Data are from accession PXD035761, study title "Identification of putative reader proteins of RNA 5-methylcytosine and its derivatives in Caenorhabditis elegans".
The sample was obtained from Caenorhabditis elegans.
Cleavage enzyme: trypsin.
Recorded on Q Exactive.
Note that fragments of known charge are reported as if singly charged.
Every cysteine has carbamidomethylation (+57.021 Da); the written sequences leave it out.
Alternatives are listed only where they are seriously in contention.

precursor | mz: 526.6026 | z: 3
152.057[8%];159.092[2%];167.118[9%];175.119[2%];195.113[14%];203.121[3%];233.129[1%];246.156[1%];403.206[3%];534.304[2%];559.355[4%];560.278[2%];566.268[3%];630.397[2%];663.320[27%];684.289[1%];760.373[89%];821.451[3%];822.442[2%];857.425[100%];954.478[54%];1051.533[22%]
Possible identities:
1. ETDREAM(+15.99)VAALVTR 60%
Observed mass: 1576.786 Da
Fragment assignments:
y1: 175.119
y5: 559.355
y6: 630.397
b6-H2O: 684.289